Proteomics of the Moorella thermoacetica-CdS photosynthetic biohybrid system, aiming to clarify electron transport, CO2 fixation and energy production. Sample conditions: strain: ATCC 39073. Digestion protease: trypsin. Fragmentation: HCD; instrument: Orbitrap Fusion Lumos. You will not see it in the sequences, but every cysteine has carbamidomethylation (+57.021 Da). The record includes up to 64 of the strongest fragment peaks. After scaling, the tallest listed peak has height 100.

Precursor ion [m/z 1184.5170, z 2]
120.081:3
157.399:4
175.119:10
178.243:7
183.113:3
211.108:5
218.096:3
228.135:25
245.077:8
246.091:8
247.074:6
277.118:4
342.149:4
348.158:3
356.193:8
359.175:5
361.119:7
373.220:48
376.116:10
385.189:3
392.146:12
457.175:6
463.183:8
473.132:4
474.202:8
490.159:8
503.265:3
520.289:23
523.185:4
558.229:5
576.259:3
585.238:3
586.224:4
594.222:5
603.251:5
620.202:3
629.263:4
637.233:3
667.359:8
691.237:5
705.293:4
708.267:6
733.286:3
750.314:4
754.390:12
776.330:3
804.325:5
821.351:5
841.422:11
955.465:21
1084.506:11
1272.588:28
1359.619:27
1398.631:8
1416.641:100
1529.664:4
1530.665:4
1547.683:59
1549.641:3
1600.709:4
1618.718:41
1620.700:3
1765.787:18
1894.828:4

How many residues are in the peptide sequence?
Number of residues: 21.

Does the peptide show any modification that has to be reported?
No, there is none to report.

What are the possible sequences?
LNMDEFAMGSSTENSSFFPTR
Conf.: very strong, 99%
Other contenders: none

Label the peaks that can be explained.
{"175.119": "y1", "373.220": "y3", "520.289": "y4", "667.359": "y5", "754.390": "y6", "841.422": "y7", "955.465": "y8", "1084.506": "y9", "1272.588": "y11", "1359.619": "y12", "1416.641": "y13", "1547.683": "y14", "1618.718": "y15", "1765.787": "y16", "1894.828": "y17", "228.135": "b2", "359.175": "b3", "474.202": "b4", "603.251": "b5", "750.314": "b6", "821.351": "b7", "356.193": "y3-NH3", "503.265": "y4-NH3", "1398.631": "y13-H2O", "1529.664": "y14-H2O", "1530.665": "y14-NH3", "1600.709": "y15-H2O", "211.108": "b2-NH3", "342.149": "b3-NH3", "457.175": "b4-NH3", "585.238": "b5-H2O", "586.224": "b5-NH3", "733.286": "b6-NH3", "804.325": "b7-NH3", "218.096": "internal NM-CO", "245.077": "internal DE", "246.091": "internal NM", "247.074": "internal MD", "277.118": "internal EF", "348.158": "internal EFA", "361.119": "internal NMD", "376.116": "internal MDE", "392.146": "internal DEF", "463.183": "internal DEFA", "490.159": "internal NMDE", "523.185": "internal MDEF", "120.081": "imm F"}